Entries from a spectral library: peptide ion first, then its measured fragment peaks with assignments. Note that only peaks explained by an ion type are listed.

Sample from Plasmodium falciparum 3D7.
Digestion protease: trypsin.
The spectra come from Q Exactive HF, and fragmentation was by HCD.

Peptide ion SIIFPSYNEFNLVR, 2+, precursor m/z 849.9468
120.080 (127) immonium F
136.075 (83) immonium Y
157.096 (40) int. PS-CO
167.081 (23) int. PS-H2O
173.128 (339) a2
175.118 (73) y1
185.091 (84) int. PS
201.122 (597) b2
217.133 (40) int. FP-CO
233.164 (63) int. IF-CO
245.126 (28) int. FP
261.157 (29) int. IF
274.185 (28) y2
314.205 (300) b3
387.269 (23) y3
501.312 (31) y4
591.237 (22) int. PSYNE
619.810 (103) y10 2+
648.383 (75) y5
693.341 (35) y11 2+
777.422 (61) y6
874.436 (25) y7-NH3
891.464 (131) y7
1054.524 (134) y8
1141.560 (241) y9
1220.594 (41) y10-H2O
1238.610 (1000) y10
1385.675 (210) y11
ID confidence: very high

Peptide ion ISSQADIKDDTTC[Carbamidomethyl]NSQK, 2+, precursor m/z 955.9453
147.113 (178) y1
201.122 (279) b2
216.098 (304) int. SQ
258.143 (199) y2-NH3
362.202 (282) y3
374.167 (256) int. SSQA
402.162 (294) int. SQAD
416.211 (166) b4
476.245 (238) y4
602.283 (329) b6
636.275 (175) y5
737.317 (322) y6
838.376 (410) y7
855.884 (431) y15 2+
899.396 (301) y16 2+
947.437 (360) prec-NH3 2+
953.397 (300) y8
1050.401 (174) y9-H2O
1068.430 (682) y9
1196.526 (1000) y10
1309.594 (458) y11
1424.620 (301) y12
1495.660 (394) y13
ID confidence: very high

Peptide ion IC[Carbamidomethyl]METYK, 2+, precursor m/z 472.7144
84.045 (91) immonium E-H2O
84.081 (658) immonium K-NH3
86.097 (1000) immonium L/I
101.108 (60) immonium K
102.055 (90) immonium E
129.102 (490) y1-H2O
130.086 (180) y1-NH3
133.044 (41) immonium C(cam)
136.076 (162) immonium Y
147.113 (248) y1
411.225 (60) y3
671.309 (50) y5
831.338 (69) y6
ID confidence: high